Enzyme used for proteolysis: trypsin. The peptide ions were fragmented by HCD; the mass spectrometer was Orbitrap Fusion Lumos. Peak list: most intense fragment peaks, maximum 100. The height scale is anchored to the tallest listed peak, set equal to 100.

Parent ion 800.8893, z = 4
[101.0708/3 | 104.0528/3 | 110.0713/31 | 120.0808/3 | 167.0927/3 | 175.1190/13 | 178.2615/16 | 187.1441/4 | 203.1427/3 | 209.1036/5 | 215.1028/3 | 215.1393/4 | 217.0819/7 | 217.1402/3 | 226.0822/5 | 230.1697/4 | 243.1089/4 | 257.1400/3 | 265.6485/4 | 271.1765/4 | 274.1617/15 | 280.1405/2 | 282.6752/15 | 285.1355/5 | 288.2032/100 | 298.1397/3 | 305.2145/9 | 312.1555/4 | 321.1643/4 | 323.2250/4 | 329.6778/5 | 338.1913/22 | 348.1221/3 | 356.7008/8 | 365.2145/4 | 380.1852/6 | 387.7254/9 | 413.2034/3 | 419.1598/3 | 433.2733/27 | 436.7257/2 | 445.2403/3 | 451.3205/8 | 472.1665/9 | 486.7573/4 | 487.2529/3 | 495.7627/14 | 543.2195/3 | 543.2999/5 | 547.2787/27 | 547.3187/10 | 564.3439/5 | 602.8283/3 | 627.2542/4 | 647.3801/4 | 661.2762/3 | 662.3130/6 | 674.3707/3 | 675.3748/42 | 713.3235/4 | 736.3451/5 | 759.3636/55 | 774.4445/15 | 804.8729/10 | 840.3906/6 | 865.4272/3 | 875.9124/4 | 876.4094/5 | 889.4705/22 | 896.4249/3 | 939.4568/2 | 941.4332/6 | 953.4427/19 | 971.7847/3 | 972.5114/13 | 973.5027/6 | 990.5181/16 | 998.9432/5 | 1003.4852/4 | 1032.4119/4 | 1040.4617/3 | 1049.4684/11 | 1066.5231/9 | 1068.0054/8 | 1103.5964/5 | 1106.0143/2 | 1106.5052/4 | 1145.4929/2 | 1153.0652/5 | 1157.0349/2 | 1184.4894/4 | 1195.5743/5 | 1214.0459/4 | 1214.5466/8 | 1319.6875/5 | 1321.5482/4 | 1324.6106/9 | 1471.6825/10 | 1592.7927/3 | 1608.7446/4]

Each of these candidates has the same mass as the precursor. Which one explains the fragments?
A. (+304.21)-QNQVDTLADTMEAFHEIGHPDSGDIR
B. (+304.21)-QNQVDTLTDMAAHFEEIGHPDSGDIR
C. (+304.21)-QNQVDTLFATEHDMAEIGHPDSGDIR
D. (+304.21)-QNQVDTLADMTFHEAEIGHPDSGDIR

Pick B, (+304.21)-QNQVDTLTDMAAHFEEIGHPDSGDIR. The b and y ions that match come to 25 for A, 36 for B, 24 for C and 25 for D.

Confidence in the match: 99%
Peak annotations:
| m/z | ion |
|---|---|
| 288.20 | y2 |
| 759.36 | y7 |
| 675.37 | b3 |
| 110.07 | imm H |
| 433.27 | b1 |
| 547.28 | y5 |
| 889.47 | b5 |
| 953.44 | y9 |
| 990.52 | b6 |
| 774.44 | b4 |
| 972.51 | b6-H2O |
| 175.12 | y1 |
| 1049.47 | y19++ |
| 547.32 | b2 |
| 1471.68 | y13 |
| 804.87 | y14++ |
| 472.17 | internal PDSGD |
| 305.21 | tag ion |
| 1324.61 | y12 |
| 1066.52 | y10 |
| 1214.55 | y22++ isotope |
| 1068.01 | b16++ |
| 217.08 | internal DT |
| 840.39 | y15++ |
| 380.19 | y7++ |
| 662.31 | y6 |
| 941.43 | y17++ |
| 1319.69 | b9 |
| 1153.07 | b18++ |
| 736.35 | y13++ |
| 998.94 | y18++ |
| 1103.60 | b7 |
| 1195.57 | y11 |
| 209.10 | internal AH |
| 876.41 | y16++ isotope |
| 285.14 | internal HF |
| 1003.49 | b15++ |
| 187.14 | internal TL-CO |
| 271.18 | y2-NH3 |
| 647.38 | a3 |
| 243.11 | internal NQ |
| 1214.05 | y22++ |
| 875.91 | y16++ |
| 1608.74 | y14 |
| 215.14 | internal TL |
| 896.42 | y8 |
| 865.43 | b13++ |
| 971.78 | b24+++ |
| 543.22 | internal HFEE |
| 101.07 | imm Q |
| 1592.79 | b12 |
| 348.12 | internal TDM |
| 1040.46 | y19-H2O++ |
| 120.08 | imm F |
| 215.10 | internal VD |
| 104.05 | imm M |
| 257.14 | internal HF-CO |
| 419.16 | internal TDMA |
| 1106.01 | y20++ |
| 280.14 | internal AAH |